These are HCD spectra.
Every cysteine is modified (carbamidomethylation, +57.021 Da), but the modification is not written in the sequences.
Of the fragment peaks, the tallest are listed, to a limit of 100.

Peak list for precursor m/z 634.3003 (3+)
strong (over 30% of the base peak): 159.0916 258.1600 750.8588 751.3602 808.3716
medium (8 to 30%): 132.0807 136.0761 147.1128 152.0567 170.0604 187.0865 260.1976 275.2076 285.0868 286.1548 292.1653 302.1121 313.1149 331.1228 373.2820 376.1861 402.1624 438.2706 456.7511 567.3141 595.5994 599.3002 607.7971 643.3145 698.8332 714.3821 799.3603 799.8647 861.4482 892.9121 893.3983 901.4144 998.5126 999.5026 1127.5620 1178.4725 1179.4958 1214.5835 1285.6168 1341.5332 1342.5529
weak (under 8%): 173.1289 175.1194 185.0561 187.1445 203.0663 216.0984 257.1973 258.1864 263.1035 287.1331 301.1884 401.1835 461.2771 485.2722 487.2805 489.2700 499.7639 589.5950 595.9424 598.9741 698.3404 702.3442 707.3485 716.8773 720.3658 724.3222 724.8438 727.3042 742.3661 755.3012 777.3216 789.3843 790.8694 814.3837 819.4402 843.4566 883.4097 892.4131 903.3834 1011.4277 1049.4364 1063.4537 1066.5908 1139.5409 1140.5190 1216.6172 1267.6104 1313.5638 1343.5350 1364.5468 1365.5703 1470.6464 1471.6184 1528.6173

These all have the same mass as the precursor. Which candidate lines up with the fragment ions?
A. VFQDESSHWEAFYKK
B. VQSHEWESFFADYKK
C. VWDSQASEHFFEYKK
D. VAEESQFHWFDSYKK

Answer: C

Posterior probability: 99%
Fragment ions: 136.08: imm. Y, 147.11: y1, 159.09: imm. W, 185.06: internal DS-H2O, 203.07: internal DS, 216.10: internal SQ, 257.20: y2-H2O, 258.16: a2, 275.21: y2, 286.15: b2, 287.13: internal SQA, 292.17: internal YK, 302.11: internal WD, 313.11: internal DSQ-H2O, 331.12: internal DSQ, 401.18: b3, 402.16: internal DSQA, 438.27: y3, 567.31: y4, 607.80: y9(2+), 643.31: y10(2+), 698.34: y11-H2O(2+), 698.83: y11-NH3(2+), 707.35: y11(2+), 714.38: y5, 750.86: y12(2+), 751.36: y12(2+) M+1, 799.36: y13-H2O(2+), 799.86: y13-NH3(2+), 808.37: y13(2+), 861.45: y6, 892.41: y14-H2O(2+), 901.41: y14(2+), 903.38: b8, 998.51: y7, 1127.56: y8, 1214.58: y9, 1267.61: y10-H2O, 1285.62: y10